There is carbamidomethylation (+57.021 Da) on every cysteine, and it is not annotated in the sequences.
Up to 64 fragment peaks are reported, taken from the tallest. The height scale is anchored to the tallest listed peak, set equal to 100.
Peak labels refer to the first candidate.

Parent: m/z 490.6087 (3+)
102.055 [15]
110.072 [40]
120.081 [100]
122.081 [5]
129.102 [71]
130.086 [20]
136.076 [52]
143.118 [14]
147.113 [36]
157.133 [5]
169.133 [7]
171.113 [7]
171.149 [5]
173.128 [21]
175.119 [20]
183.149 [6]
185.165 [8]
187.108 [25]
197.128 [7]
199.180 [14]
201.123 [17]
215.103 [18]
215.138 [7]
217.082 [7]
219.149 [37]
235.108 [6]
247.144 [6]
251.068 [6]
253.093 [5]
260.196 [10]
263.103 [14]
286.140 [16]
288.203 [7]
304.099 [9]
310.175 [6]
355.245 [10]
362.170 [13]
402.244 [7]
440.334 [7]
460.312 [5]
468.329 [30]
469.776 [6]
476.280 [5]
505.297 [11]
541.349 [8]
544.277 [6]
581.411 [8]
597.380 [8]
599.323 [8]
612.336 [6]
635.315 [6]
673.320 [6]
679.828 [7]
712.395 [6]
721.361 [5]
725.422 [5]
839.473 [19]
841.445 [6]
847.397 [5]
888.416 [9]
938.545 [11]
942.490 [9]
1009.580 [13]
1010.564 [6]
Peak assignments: 110.072 [imm(H)] | 120.081 [imm(F)] | 129.102 [y1-H2O] | 130.086 [y1-NH3] | 147.113 [y1] | 219.149 [a2] | 247.144 [b2] | 260.196 [y2] | 286.140 [DVA internal] | 362.170 [b3] | 460.312 [y4] | 469.776 [y8^2+] | 505.297 [y9^2+] | 597.380 [y5] | 612.336 [y11^2+] | 725.422 [y6] | 839.473 [y7] | 938.545 [y8] | 1009.580 [y9]
Best match: VFDVAVNQHTVLK [99%]
Mods: none; Formula: C67H108N18O19; Calculated mass: 1468.8038 Da; Cleavages seen: 10 of 12; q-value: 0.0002; Observed mass: 1468.804 Da

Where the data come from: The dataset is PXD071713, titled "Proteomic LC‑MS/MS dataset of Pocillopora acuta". The analysed material came from Pocillopora acuta. The sample: material: whole larvae (pool of 10); time: stage 4 settler. Proteolysis was carried out with trypsin. Fragmentation was carried out by HCD, with Q Exactive HF as the instrument.